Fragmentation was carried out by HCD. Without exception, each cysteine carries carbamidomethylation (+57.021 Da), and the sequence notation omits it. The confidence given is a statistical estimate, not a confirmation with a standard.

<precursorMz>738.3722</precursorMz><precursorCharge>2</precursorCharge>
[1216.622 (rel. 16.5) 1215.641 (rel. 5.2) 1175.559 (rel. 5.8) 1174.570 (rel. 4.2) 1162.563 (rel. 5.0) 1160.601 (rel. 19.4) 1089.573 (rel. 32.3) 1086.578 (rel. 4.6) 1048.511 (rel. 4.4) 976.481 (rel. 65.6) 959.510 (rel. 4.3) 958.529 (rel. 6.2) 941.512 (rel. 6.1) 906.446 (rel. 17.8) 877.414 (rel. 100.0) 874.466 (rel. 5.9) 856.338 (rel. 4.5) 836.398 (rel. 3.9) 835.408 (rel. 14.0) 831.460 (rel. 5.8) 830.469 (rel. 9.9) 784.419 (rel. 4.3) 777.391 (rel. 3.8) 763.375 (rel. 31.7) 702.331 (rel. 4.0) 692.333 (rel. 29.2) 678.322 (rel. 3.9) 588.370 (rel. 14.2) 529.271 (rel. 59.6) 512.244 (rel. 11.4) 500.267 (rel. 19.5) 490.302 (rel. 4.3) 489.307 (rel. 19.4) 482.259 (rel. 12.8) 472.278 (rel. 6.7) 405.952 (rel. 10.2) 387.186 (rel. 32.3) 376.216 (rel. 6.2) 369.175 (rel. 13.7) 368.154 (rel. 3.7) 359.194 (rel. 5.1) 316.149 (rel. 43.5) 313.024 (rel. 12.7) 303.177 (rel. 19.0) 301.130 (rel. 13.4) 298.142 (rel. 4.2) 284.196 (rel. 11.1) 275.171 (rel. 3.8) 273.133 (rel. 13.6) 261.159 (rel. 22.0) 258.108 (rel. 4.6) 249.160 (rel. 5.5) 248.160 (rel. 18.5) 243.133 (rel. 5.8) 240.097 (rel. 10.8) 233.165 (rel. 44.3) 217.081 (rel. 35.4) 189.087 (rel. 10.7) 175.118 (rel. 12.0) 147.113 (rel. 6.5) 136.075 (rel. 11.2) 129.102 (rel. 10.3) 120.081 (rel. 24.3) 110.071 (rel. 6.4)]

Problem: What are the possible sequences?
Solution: SEVALVNAYPEQR - fairly high

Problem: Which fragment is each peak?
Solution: 877.414 y7; 976.481 y8; 529.271 y4; 316.149 b3; 217.081 b2; 1089.573 y9; 387.186 b4; 763.375 y6; 692.333 y5; 500.267 b5; 1160.601 y10; 303.177 y2; 369.175 b4-18; 482.259 b5-18; 175.118 y1; 512.244 y4-17; 136.075 immonium Y; 284.196 int. VAL; 240.097 int. EQ-18; 189.087 a2; 472.278 a5; 359.194 a4; 258.108 int. EQ; 784.419 b8; 298.142 b3-18

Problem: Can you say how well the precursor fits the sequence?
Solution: The calculated m/z comes out at 738.3781, for an error of -8.0 ppm.

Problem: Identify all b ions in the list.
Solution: b2, b3, b4, b5 and b8.

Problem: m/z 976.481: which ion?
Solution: At m/z 976.481 the ion is y8, which denotes the last 8 residues (VNAYPEQR), charge 1+.